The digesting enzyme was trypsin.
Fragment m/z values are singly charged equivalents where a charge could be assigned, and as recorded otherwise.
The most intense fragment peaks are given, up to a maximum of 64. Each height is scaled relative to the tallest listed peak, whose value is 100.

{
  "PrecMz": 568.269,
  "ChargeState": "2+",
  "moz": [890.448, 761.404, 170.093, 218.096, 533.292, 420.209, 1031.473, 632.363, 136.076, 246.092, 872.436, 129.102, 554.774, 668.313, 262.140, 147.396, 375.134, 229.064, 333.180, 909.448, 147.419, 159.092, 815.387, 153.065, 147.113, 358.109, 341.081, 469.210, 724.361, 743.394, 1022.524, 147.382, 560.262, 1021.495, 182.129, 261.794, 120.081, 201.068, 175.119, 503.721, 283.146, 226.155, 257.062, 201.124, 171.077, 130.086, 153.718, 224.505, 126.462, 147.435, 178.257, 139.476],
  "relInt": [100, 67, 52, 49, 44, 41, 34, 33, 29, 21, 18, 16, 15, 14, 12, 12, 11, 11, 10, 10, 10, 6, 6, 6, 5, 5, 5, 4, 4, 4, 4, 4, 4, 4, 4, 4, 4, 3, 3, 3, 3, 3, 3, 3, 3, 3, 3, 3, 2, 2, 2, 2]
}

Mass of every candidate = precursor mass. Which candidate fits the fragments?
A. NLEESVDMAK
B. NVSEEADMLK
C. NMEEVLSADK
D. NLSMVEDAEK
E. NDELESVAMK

C

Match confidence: 99%
Labelled peaks: 129.102 y1-H2O, 130.086 y1-NH3, 147.113 y1, 201.124 int(LS), 218.096 a2, 229.064 b2-NH3, 246.092 b2, 262.140 y2, 333.180 y3, 358.109 b3-NH3, 375.134 b3, 420.209 y4, 533.292 y5, 632.363 y6, 743.394 y7-H2O, 761.404 y7, 872.436 y8-H2O, 890.448 y8, 1021.495 y9